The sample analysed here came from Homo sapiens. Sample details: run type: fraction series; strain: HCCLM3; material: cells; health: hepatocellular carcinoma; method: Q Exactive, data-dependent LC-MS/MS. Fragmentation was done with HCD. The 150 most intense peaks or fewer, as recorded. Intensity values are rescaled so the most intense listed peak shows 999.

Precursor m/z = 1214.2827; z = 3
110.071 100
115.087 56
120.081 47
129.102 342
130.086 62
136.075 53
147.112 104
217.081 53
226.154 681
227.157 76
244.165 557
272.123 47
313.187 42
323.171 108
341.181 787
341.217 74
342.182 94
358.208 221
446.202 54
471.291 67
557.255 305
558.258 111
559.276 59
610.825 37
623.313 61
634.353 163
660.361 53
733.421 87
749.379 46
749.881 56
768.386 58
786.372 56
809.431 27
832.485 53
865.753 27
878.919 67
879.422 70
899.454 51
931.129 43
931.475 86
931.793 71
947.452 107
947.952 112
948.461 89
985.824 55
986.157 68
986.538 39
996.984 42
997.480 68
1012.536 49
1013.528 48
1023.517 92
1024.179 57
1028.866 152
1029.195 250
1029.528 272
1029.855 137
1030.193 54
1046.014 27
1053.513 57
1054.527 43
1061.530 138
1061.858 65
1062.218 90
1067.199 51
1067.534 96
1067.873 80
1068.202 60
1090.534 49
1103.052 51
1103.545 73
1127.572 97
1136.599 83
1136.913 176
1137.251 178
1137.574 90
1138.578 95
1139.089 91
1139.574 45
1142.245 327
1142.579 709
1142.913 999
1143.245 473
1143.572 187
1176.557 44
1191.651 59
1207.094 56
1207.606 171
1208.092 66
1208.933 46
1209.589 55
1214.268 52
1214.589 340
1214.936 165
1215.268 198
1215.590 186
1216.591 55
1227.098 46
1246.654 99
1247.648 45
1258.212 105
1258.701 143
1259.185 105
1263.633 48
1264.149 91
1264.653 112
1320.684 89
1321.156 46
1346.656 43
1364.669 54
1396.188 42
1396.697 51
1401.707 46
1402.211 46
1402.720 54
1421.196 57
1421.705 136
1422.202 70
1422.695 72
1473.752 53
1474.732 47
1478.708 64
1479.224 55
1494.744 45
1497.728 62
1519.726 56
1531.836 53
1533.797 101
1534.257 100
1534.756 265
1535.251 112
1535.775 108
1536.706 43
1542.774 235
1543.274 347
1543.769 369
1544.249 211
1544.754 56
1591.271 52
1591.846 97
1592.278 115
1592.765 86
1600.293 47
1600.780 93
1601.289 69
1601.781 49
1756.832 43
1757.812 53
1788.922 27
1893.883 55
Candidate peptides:
* TDPKDPANYILHAVLVHSGDNHGGHYVVYLNPK - 99%
Error: +1.1 ppm; Share of listed intensity explained: 56%; Bonds covered: 21 of 32; Protein: Ubiquitin carboxyl-terminal hydrolase 7 (USP7, Q93009); Location: 440-472; Protein's organism: Homo sapiens; Neutral mass: 3639.826 Da
Assignments: 147.112 y1 +K | 244.165 y2 +P | 358.208 y3 +N | 471.291 y4 +L | 634.353 y5 +Y | 733.421 y6 +V | 832.485 y7 +V | 1246.654 y11 | 749.379 y13++ +NH | 1756.832 y16 +SGD | 878.919 y16++ | 1893.883 y17 +H | 947.452 y17++ | 996.984 y18++ +V | 1053.513 y19++ +L | 1103.052 y20++ +V | 1138.578 y21++ +A | 1207.094 y22++ +H | 1263.633 y23++ +L | 1401.707 y25++ +YI | 1542.774 y28++ +PAN | 1600.293 y29++ +D | 1142.245 y31+++ +PK | 217.081 b2 +TD | 557.255 b5 +PKD | 768.386 b14++ | 129.102 y1-H2O | 130.086 y1-NH3 | 226.154 y2-H2O | 341.181 y3-NH3 | 1533.797 y28-H2O++ | 1534.257 y28-NH3++ | 1591.271 y29-H2O++ | 1214.268 precursor+++ | 446.202 internal PANY | 623.313 internal PKDPAN | 110.071 imm H | 136.075 imm Y | 227.157 y2-H2O 13C | 342.182 y3-NH3 13C | 558.258 b5 13C | 749.881 y13++ 13C | 879.422 y16++ 13C | 947.952 y17++ 13C | 948.461 y17++ 13C2 | 997.480 y18++ 13C | 1103.545 y20++ 13C | 1139.089 y21++ 13C | 1142.579 y31+++ 13C | 1142.913 y31+++ 13C2 | 1143.245 y31+++ 13C3 | 1247.648 y11 13C | 1402.211 y25++ 13C | 1402.720 y25++ 13C2 | 1534.756 y28-NH3++ 13C | 1535.251 y28-NH3++ 13C2 | 1543.274 y28++ 13C | 1543.769 y28++ 13C2